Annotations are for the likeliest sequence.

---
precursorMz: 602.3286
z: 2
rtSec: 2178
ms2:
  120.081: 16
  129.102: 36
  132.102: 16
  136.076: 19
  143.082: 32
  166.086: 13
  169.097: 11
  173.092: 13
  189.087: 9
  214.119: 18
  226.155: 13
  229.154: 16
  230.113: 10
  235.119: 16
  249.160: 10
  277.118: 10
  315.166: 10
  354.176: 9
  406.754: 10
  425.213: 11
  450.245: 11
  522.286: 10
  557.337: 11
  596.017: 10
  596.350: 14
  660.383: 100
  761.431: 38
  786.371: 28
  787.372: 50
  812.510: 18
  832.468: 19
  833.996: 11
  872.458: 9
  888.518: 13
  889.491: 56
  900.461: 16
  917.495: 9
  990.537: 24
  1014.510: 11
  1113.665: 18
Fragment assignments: 166.086 -> y1 | 450.245 -> y4 | 660.383 -> y6 | 761.431 -> y7 | 832.468 -> y8 | 889.491 -> y9 | 990.537 -> y10 | 143.082 -> b2 | 214.119 -> b3 | 315.166 -> b4 | 872.458 -> y9-NH3 | 522.286 -> y11-H2O++ | 354.176 -> b5-H2O | 425.213 -> b6-H2O | 173.092 -> internal-AT | 230.113 -> internal-ATG | 120.081 -> imm(F)
Candidate: AAATGATPIAGRF
Confidence: 99%
Theoretical neutral mass: 1202.6408 Da
Precursor error: +1.6 ppm
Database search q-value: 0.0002
Neutral mass: 1202.643 Da
Order taken from the database: P8-I9, A10-R12

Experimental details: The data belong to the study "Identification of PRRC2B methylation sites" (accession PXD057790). Sampled organism(s): Homo sapiens. Conditions of this sample: strain: HEK 293T; extract: chymotrypsin digest. The peptides come from proteins digested with chymotrypsin. Instrument and fragmentation method: Q Exactive, HCD.